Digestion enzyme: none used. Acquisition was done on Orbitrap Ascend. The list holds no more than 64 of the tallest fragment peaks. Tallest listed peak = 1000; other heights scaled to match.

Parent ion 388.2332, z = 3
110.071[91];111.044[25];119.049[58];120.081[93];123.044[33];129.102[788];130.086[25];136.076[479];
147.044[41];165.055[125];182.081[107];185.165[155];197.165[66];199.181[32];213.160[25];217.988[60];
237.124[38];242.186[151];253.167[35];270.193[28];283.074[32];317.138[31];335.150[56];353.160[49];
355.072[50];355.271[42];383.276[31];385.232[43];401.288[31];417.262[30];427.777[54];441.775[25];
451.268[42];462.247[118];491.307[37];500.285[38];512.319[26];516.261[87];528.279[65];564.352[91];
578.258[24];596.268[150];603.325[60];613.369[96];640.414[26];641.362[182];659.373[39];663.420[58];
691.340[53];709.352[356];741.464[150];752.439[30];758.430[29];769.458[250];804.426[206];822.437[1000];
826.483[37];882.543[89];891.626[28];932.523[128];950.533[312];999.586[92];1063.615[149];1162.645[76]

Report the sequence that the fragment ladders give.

The precursor is at m/z 388.2332, its charge is 3+, and its neutral mass is 1161.678 Da.

y series | from C-terminus | start H2O + H+ (19.018):
y1 182.081: +163.063 = Y
y? 596.268: +414.187 = unidentified residues
y? 709.352: +113.084 = L/I
y? 822.437: +113.085 = L/I
y? 950.533: +128.096 = K
y? 1063.615: +113.082 = L/I
Delta mass, final y ion to intact peptide (MH+): 99.07 = V

Together the steps give VLKLL(414.187 Da)Y, with each open stretch written as its mass. Any L could be I.

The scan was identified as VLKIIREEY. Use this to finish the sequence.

REE accounts for the 414.187 gap (calc. 414.186).
The peptide's calculated mass is 1161.676 Da.

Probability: 99%
Explained peaks:
182.081  y1
596.268  y4
709.352  y5
822.437  y6
950.533  y7
1063.615  y8
213.160  b2
491.307  b8(2+)
578.258  y4-H2O
691.340  y5-H2O
804.426  y6-H2O
932.523  y7-H2O
185.165  a2
242.186  LK internal
270.193  IR internal
355.271  LKI internal
383.276  IIR internal
512.319  IIRE internal
528.279  IREE internal
136.076  immonium Y
Probably mixed in: RTFGHLLRY (3+, m/z 388.22): y3 451.268, b4 462.247, y4 564.352, y6 758.430